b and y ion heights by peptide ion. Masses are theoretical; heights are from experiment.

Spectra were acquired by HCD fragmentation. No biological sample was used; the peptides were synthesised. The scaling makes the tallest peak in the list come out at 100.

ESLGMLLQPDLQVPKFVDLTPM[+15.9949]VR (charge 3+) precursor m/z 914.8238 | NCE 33
936.008 (100) y16 2+
1318.719 (69) y11
1056.580 (24) y18 2+
732.407 (19) y6
217.082 (16) b2
1093.571 (14) y9
424.221 (14) y7 2+
659.863 (14) y11 2+
946.503 (13) y8
387.187 (12) b4
175.119 (12) y1
829.969 (11) y14 2+
847.434 (10) y7
1207.153 (9) y21 2+
1417.787 (8) y12
518.276 (8) y4
1000.038 (8) y17 2+
1113.098 (7) b20 2+
1113.122 (7) y19 2+
744.396 (7) b7
1871.010 (7) y16
330.166 (7) b3
619.323 (6) y5
631.312 (6) b6
611.337 (5) y10 2+

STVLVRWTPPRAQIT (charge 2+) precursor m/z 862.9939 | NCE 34
782.452 (100) y7
943.536 (95) b8
1069.579 (69) y9
288.155 (66) b3
401.239 (51) b4
883.500 (49) y8
746.923 (48) b13 2+
647.375 (47) b11 2+
656.409 (45) b6
803.465 (34) b14 2+
189.087 (24) b2
842.488 (13) b7
233.150 (10) y2
768.954 (10) y13 2+
685.399 (9) y6
500.308 (9) b5
719.420 (9) y12 2+
120.066 (8) y1
662.878 (8) y11 2+
819.478 (6) y14 2+
613.344 (6) y10 2+
588.346 (5) y5
682.893 (5) b12 2+
520.798 (3) b9 2+

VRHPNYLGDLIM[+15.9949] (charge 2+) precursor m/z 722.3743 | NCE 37
1052.527 (100) b9
166.053 (85) y1
526.767 (38) b9 2+
1165.611 (21) b10
279.137 (19) y2
393.236 (15) b3
256.177 (12) b2
384.201 (10) b6 2+
604.331 (10) b5
767.395 (7) b6

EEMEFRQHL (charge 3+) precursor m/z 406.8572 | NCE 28
350.698 (100) y5 2+
700.389 (35) y5
480.740 (8) y7 2+
415.219 (6) y6 2+
132.102 (3) y1
829.432 (1) y6
269.161 (1) y2
553.320 (1) y4
545.261 (1) y8 2+
277.164 (1) y4 2+

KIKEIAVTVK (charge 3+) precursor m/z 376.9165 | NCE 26
517.334 (100) y5
446.297 (93) y4
347.229 (88) y3
147.113 (54) y1
246.181 (30) y2
444.282 (22) y8 2+
500.824 (21) y9 2+
499.324 (16) b4
759.461 (16) y7
683.445 (15) b6
242.186 (15) b2
630.419 (14) y6
306.708 (9) b5 2+
223.652 (9) y4 2+
250.166 (7) b4 2+
612.408 (7) b5
342.226 (5) b6 2+
491.818 (5) b9 2+
883.561 (5) b8
370.281 (4) b3
391.760 (4) b7 2+
259.171 (4) y5 2+
782.513 (3) b7
315.713 (3) y6 2+
174.118 (2) y3 2+
887.556 (1) y8

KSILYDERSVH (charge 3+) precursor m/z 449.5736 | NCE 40
156.077 (100) y1
314.164 (33) y5 2+
627.321 (26) y5
905.411 (25) y7
742.348 (17) y6
1018.495 (16) y8
509.751 (8) y8 2+
453.209 (8) y7 2+
498.278 (6) y4
342.177 (5) y3
255.145 (4) y2
249.643 (4) y4 2+
216.134 (3) b2
329.218 (3) b3
371.678 (2) y6 2+
442.302 (1) b4
720.393 (1) b6
503.272 (1) b8 2+
566.293 (1) y9 2+
849.435 (1) b7
609.809 (1) y10 2+
546.788 (1) b9 2+

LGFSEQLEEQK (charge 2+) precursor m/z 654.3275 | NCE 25
990.474 (100) y8
171.113 (71) b2
646.341 (65) y5
569.275 (59) y9 2+
147.113 (57) y1
533.257 (43) y4
404.214 (40) y3
1194.564 (38) y10
904.441 (32) b8
775.398 (27) b7
597.786 (26) y10 2+
495.741 (19) y8 2+
405.213 (18) b4
318.181 (16) b3

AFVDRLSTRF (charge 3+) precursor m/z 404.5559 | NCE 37
497.277 (100) y8 2+
390.230 (27) y6 2+
570.812 (20) y9 2+
623.351 (18) y5
510.267 (17) y4
447.743 (15) y7 2+
166.086 (12) y1
219.113 (8) b2
423.235 (3) y3
322.187 (2) y2

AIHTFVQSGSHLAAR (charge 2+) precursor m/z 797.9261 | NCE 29
705.865 (100) y13 2+
797.430 (88) b7
322.187 (49) b3
1273.665 (49) y12
926.480 (46) y9
1172.617 (45) y11
1025.549 (44) y10
423.235 (29) b4
669.372 (21) b6
570.303 (18) b5
175.119 (14) y1
711.390 (12) y7
317.193 (8) y3
637.336 (8) y12 2+
762.408 (7) y14 2+
567.336 (6) y5
654.368 (5) y6
884.462 (4) b8
430.277 (4) y4
246.156 (4) y2
1278.659 (3) b12
1028.516 (3) b10
1349.696 (3) b13
1410.724 (3) y13
1165.575 (3) b11
675.352 (2) b13 2+